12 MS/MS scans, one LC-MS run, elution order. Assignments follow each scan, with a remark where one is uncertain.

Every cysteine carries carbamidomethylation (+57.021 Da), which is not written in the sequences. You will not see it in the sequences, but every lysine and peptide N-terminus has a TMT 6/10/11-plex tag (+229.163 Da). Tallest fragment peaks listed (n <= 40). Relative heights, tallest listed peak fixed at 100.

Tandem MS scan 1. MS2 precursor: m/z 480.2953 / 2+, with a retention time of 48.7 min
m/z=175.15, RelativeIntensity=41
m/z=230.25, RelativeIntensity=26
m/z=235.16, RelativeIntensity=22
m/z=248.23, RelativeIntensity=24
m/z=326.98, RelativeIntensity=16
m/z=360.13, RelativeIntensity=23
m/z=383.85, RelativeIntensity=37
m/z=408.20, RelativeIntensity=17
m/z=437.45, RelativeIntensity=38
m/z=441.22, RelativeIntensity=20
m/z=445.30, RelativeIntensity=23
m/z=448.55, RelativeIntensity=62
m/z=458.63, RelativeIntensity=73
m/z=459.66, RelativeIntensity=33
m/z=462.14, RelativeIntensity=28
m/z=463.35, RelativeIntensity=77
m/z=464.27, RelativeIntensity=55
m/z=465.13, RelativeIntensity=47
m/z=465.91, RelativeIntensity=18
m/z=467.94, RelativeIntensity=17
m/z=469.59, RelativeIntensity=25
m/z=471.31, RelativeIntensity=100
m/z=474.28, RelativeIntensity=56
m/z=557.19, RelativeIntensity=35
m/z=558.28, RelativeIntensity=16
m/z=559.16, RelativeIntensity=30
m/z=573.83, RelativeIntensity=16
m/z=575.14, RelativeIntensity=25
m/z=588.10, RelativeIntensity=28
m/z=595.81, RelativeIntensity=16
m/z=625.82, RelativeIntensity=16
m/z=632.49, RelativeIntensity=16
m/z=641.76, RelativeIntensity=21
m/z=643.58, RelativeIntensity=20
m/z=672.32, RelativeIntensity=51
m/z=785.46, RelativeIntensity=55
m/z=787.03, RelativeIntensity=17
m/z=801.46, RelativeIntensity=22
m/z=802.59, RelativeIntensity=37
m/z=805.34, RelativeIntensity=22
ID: no reliable match
Measured neutral mass: 958.576 Da

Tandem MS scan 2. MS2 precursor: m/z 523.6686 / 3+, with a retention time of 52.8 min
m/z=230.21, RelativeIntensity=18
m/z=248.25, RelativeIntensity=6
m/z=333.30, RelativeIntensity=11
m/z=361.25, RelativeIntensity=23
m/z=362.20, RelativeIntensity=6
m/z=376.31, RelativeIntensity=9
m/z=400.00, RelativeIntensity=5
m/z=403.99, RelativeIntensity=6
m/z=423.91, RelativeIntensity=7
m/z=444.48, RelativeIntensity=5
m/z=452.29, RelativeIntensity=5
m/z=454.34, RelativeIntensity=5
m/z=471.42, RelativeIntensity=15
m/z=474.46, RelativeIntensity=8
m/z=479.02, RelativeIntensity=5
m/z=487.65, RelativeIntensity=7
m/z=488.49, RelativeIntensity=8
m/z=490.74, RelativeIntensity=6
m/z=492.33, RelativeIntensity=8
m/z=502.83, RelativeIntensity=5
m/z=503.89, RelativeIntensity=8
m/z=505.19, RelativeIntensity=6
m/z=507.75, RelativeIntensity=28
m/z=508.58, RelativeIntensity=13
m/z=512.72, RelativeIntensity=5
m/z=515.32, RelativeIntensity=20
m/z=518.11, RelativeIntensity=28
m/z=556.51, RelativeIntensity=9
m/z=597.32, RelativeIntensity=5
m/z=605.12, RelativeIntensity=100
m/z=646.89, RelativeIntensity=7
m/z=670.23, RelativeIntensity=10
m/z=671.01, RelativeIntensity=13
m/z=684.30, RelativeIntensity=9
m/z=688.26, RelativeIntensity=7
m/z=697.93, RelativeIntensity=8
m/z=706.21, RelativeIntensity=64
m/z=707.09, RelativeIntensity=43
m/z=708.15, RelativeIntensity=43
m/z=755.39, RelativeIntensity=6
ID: MPHQLKK (prob. 80%)
Measured neutral mass: 1567.984 Da
Assigned peaks:
a1 333.30
b1 361.25
y1 376.31
y3²⁺ 423.91
y5²⁺ 556.51
b6²⁺ 597.32
y6²⁺ 605.12

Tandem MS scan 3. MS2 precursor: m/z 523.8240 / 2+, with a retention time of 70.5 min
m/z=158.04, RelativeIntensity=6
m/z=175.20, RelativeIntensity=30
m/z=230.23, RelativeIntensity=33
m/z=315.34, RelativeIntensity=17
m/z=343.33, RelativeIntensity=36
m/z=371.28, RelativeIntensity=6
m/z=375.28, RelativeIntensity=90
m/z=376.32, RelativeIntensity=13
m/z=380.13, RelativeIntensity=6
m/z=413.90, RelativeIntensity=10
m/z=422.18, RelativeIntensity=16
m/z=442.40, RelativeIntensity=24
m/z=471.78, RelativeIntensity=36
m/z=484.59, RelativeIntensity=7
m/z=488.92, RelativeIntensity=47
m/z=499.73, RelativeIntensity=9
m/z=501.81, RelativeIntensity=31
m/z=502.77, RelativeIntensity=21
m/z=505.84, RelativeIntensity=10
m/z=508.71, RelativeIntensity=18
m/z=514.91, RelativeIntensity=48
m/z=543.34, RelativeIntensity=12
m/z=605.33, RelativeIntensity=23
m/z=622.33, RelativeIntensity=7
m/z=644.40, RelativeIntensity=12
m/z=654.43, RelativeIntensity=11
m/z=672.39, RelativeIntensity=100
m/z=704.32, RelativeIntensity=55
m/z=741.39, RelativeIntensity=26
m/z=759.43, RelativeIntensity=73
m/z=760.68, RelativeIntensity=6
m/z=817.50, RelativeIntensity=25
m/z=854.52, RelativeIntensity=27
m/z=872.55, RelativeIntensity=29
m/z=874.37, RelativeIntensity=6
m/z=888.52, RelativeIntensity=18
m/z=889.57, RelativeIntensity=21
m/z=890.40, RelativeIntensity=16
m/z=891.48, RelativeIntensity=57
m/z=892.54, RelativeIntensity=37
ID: LVTESIR (prob. 95%)
Molecular formula: C43[13C]4H84N11[15N]O14 | Calculated mass: 1045.6334 Da | Error: -0.0 ppm | Protein's organism: Paratrimastix pyriformis | Measured neutral mass: 1045.633 Da | Order not fixed by the main ion series: none
Assigned peaks:
y1-NH3 158.04
y1 175.20
a1 315.34
b1 343.33
y3 375.28
y3 iso1 376.32
b2 442.40
precursor-H2O²⁺ 514.91
b3 543.34
y5 605.33
a4 644.40
b4-H2O 654.43
b4 672.39
y6 704.32
b5-H2O 741.39
b5 759.43
b6-H2O 854.52
b6 872.55

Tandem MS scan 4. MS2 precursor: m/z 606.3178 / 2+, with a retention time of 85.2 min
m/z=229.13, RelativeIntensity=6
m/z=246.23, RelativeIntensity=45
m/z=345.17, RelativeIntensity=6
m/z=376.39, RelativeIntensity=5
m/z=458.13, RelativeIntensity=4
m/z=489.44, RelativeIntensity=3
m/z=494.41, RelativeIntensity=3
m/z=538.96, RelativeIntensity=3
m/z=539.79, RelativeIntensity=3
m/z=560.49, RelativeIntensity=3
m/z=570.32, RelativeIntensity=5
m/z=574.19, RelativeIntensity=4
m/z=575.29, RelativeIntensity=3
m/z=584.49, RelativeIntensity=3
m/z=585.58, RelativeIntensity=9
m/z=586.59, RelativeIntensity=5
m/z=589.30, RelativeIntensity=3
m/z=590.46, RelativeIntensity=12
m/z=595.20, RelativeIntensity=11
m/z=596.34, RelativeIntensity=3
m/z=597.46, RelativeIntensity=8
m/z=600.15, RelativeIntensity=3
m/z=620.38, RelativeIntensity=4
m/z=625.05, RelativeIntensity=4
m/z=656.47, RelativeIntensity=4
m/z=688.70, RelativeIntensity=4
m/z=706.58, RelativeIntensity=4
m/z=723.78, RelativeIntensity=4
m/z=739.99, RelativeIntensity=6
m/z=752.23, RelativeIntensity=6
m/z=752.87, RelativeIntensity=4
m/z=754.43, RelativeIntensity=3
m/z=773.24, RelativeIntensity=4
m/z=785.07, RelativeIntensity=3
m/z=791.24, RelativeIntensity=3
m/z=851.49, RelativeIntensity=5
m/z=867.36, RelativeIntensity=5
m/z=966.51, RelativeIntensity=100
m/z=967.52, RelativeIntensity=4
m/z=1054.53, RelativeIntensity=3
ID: DLYMVDAR (prob. 70%)
Measured neutral mass: 1210.621 Da
Assigned peaks:
y2-NH3 229.13
y2 246.23
b1 345.17
b2 458.13
y5-NH3 574.19
precursor-H2O²⁺ 597.46
b4 752.23
y6 754.43
b5 851.49
y7 867.36
b6 966.51
b6 iso1 967.52

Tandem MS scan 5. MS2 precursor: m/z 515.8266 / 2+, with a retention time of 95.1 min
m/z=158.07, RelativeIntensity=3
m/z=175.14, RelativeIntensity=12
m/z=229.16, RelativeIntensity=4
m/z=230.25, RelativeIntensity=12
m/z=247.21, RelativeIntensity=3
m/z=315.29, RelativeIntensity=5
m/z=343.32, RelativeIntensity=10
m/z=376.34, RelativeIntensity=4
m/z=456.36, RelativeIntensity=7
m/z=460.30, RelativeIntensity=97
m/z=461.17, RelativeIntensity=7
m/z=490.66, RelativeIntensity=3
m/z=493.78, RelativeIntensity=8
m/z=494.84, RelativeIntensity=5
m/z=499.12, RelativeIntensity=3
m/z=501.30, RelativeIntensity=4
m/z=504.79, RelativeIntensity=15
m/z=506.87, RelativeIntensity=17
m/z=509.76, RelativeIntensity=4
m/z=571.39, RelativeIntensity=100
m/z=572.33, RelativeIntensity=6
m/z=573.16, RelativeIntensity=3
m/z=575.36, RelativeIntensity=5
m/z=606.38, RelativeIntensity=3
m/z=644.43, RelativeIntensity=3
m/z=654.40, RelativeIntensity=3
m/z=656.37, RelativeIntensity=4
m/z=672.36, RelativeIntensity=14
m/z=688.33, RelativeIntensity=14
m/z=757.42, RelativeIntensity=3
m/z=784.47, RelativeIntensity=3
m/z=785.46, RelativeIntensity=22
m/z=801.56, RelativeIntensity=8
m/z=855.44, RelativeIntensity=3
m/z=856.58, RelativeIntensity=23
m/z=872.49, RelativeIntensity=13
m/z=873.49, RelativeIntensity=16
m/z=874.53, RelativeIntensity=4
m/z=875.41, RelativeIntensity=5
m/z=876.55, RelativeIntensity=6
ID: LLDTLAR (prob. 85%)
Molecular formula: C43[13C]4H84N11[15N]O13 | Calculated mass: 1029.6385 Da | Error: +0.1 ppm | Measured neutral mass: 1029.639 Da | Order not fixed by the main ion series: none
Assigned peaks:
y1-NH3 158.07
y1 175.14
y2-NH3 229.16
a1 315.29
b1 343.32
b2 456.36
y4 460.30
y4 iso1 461.17
precursor-H2O²⁺ 506.87
b3 571.39
b3 iso1 572.33
y5 575.36
a4 644.43
b4-H2O 654.40
b4 672.36
y6 688.33
b5 785.46
b6 856.58

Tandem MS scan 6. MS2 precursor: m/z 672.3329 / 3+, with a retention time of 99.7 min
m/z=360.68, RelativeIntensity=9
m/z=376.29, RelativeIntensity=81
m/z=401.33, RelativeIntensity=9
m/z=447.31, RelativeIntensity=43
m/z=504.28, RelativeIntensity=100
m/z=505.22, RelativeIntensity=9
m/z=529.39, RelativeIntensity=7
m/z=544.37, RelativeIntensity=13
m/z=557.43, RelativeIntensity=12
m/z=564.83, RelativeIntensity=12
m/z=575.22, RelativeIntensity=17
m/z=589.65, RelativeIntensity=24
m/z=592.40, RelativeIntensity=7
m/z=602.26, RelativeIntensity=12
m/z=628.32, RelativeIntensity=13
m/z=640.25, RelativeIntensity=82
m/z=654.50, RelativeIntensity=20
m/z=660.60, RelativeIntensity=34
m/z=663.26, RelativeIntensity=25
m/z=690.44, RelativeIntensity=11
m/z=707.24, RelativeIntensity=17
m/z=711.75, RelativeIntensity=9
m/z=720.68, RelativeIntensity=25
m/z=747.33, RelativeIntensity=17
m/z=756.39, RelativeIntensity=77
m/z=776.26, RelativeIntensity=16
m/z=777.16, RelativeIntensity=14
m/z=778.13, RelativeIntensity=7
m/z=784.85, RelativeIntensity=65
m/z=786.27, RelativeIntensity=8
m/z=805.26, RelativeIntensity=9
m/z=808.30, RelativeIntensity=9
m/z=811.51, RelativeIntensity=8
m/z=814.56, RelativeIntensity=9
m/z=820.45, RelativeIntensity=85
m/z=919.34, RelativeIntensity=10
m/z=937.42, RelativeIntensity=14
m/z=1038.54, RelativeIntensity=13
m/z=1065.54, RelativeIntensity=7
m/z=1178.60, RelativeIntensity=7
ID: unidentified
Measured neutral mass: 2013.977 Da

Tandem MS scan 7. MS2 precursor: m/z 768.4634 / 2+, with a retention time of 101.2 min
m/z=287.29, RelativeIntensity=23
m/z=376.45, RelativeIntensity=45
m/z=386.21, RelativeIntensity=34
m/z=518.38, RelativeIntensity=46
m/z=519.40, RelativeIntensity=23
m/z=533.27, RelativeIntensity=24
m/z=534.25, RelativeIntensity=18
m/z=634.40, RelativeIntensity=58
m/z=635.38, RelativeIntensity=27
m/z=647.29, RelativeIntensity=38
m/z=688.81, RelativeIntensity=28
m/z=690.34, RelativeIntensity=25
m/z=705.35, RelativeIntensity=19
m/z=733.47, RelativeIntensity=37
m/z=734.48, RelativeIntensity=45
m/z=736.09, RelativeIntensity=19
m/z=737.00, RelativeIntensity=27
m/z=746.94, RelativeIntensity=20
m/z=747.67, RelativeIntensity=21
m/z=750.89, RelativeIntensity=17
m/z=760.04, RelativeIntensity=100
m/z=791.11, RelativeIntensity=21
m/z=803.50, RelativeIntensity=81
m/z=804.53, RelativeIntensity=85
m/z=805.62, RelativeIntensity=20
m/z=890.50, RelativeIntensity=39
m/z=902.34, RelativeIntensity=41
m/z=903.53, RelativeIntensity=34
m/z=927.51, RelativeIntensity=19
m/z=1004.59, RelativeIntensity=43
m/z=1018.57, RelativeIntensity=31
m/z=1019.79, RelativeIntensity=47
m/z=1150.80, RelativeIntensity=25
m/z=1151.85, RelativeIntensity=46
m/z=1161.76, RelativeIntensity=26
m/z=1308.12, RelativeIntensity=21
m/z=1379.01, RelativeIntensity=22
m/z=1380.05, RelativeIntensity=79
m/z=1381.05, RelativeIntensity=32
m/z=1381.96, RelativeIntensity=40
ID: unknown
Measured neutral mass: 1534.912 Da

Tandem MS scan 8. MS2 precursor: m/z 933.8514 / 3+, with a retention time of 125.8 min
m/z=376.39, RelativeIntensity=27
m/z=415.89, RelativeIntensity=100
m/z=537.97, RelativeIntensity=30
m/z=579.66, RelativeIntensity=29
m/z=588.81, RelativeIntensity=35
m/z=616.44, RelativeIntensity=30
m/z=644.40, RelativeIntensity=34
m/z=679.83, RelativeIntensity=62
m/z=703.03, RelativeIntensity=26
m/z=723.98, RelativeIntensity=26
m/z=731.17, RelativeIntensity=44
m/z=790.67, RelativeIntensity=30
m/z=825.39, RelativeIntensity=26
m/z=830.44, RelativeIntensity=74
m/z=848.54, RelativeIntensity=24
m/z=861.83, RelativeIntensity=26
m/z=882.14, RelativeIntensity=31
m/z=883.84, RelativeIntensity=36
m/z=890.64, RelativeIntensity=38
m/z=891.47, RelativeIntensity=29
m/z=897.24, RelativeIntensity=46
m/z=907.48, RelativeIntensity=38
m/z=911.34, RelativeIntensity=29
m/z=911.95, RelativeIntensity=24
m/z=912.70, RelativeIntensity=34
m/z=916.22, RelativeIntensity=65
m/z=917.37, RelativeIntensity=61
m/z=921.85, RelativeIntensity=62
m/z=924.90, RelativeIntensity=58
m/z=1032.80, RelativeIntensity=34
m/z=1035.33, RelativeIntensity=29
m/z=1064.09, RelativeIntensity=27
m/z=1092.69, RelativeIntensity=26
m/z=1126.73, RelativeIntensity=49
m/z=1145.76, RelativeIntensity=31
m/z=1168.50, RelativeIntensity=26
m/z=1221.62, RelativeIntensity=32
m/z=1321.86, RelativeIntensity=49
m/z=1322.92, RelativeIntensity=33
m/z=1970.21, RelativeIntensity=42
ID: AVTDDFNTTVTLFAEDPKK (prob. 85%)
Molecular formula: C118[13C]12H206N25[15N]3O39 | Calculated mass: 2798.5311 Da | Error: +0.5 ppm | Protein's organism: Paratrimastix pyriformis | Measured neutral mass: 2798.532 Da | Order not fixed by the main ion series: A1-D4, F6-F13, E15-D16, P17-K18
Assigned peaks:
y1 376.39
y3²⁺ 415.89
y5²⁺ 537.97
b9-H2O²⁺ 588.81
b4 616.44
y3 830.44
y14²⁺ 1035.33
y15²⁺ 1092.69
y6 1145.76
b16 1970.21

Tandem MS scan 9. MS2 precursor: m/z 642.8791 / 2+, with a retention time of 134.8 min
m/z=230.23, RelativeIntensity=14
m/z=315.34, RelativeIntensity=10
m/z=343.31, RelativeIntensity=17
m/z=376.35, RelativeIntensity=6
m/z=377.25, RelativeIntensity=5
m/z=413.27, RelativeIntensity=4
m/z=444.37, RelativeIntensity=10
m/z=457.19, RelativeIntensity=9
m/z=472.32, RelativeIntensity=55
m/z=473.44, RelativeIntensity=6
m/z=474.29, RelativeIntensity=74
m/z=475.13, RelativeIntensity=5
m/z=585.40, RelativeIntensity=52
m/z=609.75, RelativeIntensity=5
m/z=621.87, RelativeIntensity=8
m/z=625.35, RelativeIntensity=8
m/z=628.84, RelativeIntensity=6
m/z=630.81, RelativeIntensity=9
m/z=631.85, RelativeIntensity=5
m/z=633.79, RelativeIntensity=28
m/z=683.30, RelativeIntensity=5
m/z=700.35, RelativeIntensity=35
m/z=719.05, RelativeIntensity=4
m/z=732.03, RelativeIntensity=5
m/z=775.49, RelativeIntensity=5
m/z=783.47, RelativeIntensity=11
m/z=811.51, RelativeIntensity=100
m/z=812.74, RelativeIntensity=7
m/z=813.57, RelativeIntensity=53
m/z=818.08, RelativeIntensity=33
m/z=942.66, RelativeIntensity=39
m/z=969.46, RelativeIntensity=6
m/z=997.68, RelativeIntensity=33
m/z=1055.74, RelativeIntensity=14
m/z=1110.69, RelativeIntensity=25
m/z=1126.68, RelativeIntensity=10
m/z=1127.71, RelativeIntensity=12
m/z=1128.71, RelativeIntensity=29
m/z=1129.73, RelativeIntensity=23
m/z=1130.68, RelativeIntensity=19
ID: LELPEWLR (prob. 95%)
Molecular formula: C58[13C]4H98N13[15N]O15 | Calculated mass: 1283.7441 Da | Error: -0.3 ppm | Protein's organism: Paratrimastix pyriformis | Measured neutral mass: 1283.744 Da | Order not fixed by the main ion series: P4-E5
Assigned peaks:
a1 315.34
b1 343.31
a2 444.37
y3-NH3 457.19
b2 472.32
b2 iso1 473.44
y3 474.29
y3 iso1 475.13
b3 585.40
precursor-H2O²⁺ 633.79
y5-NH3 683.30
y5 700.35
a5 783.47
b5 811.51
y6 813.57
y7 942.66
b6 997.68
b7 1110.69

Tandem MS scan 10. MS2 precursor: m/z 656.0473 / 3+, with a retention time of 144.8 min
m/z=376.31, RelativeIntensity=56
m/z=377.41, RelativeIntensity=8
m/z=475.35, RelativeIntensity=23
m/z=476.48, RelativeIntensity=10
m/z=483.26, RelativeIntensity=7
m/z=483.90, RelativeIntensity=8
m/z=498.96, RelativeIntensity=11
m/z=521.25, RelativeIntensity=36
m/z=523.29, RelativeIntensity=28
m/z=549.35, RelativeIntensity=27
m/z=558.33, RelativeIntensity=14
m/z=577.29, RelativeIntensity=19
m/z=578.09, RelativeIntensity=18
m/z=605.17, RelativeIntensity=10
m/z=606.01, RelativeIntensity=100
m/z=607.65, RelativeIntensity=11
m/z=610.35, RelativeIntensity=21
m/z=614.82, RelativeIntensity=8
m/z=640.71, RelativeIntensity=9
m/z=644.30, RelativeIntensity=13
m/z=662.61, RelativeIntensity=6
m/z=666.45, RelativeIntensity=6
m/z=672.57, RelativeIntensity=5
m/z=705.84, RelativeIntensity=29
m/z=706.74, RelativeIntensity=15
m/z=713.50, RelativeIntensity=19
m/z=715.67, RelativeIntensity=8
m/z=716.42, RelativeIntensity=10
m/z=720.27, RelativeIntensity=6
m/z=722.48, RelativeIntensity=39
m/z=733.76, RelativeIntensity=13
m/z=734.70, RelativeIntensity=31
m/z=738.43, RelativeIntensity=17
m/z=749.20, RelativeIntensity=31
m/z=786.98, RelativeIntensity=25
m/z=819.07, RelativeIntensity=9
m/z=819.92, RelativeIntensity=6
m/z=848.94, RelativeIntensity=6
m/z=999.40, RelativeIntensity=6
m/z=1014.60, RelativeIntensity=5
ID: ADLDLASVTLQSFK (prob. 99%)
Molecular formula: C83[13C]8H150N18[15N]2O27 | Calculated mass: 1965.1188 Da | Error: +0.6 ppm | Protein's organism: Paratrimastix pyriformis | Measured neutral mass: 1965.120 Da | Order not fixed by the main ion series: A1-D4, L5-V8
Assigned peaks:
y1 376.31
y1 iso1 377.41
b8-H2O²⁺ 498.96
y2 523.29
b9-H2O²⁺ 549.35
b9²⁺ 558.33
y3 610.35
b10²⁺ 614.82
b4 644.30
b12-H2O²⁺ 713.50
b12²⁺ 722.48
y4 738.43
b13-H2O²⁺ 786.98
b8 1014.60

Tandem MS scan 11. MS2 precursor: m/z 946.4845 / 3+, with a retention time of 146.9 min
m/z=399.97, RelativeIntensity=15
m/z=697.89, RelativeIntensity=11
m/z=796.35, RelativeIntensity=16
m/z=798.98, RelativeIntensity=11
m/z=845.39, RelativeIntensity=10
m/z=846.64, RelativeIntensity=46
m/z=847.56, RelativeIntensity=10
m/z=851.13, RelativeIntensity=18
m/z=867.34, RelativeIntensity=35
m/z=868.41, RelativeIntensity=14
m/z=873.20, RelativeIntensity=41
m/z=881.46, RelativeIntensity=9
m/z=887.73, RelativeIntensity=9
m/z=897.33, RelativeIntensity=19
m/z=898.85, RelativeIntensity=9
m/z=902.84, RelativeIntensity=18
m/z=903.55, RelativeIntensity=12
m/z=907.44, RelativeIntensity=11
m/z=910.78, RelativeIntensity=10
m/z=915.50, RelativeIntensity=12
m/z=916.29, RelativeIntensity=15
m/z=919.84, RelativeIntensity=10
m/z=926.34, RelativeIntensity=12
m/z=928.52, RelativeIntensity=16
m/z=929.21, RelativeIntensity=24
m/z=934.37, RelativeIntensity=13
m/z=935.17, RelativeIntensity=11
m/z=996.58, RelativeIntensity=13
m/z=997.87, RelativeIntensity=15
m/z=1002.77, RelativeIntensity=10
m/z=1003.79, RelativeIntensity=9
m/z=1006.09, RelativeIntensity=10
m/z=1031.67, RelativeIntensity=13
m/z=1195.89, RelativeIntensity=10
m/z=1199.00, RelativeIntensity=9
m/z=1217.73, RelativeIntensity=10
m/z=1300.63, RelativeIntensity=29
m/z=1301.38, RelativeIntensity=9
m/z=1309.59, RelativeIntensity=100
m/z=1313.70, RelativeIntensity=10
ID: ATQQAWIDGLDACFGQPEMLK (prob. 90%)
Molecular formula: C120[13C]8H199N29[15N]2O37S2 | Calculated mass: 2836.4294 Da | Error: +0.8 ppm | Protein's organism: Paratrimastix pyriformis | Measured neutral mass: 2836.432 Da | Order not fixed by the main ion series: A1-W6, I7-L10, D11-F14, G15-Q16, P17-K21
Assigned peaks:
y5 846.64
y5 iso1 847.56
b6 915.50
b16²⁺ 996.58
y7 1031.67
b10 1313.70

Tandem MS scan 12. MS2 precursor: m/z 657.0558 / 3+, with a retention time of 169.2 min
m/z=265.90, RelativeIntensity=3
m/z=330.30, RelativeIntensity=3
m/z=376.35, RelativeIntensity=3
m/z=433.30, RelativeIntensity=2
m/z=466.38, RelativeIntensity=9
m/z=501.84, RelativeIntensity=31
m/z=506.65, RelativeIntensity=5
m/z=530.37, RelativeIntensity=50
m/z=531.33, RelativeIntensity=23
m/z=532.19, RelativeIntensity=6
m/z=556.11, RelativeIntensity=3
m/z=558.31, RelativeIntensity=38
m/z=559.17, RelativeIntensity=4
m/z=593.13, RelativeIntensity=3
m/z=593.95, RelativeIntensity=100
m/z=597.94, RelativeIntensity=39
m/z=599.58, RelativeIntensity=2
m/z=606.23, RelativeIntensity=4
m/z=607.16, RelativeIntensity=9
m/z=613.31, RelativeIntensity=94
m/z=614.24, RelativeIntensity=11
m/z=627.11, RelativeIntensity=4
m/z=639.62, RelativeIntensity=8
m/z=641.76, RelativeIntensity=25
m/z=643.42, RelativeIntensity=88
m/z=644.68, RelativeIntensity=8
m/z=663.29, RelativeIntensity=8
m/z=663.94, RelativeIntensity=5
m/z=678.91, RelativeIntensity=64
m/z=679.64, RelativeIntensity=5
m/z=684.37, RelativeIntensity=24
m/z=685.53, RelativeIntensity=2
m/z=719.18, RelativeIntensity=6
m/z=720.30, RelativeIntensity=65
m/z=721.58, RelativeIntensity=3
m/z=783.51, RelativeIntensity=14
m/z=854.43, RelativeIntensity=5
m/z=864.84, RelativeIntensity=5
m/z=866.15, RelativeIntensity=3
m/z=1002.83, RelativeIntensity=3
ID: FEAQILALAVAPPLMR (prob. 90%)
Molecular formula: C89[13C]4H154N21[15N]O22S | Calculated mass: 1968.1433 Da | Error: +1.1 ppm | Protein's organism: Paratrimastix pyriformis | Measured neutral mass: 1968.146 Da | Order not fixed by the main ion series: F1-L6, P12-R16
Assigned peaks:
b6²⁺ 466.38
b7²⁺ 501.84
b8²⁺ 558.31
b9²⁺ 593.95
y5 613.31
y5 iso1 614.24
b10²⁺ 643.42
b11²⁺ 678.91
y6 684.37
y6 iso1 685.53
y7 783.51
y8 854.43

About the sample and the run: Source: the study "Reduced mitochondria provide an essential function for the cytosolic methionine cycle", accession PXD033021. Sample species: Paratrimastix pyriformis. Sample details: material: cells; tmt channels: differential centrifugation subcellular fractions (LOPIT). The enzyme used for digestion was trypsin. Mass spectrometer Orbitrap Fusion, fragmentation CID. Low-resolution MS/MS; allow 0.5 m/z on fragment masses.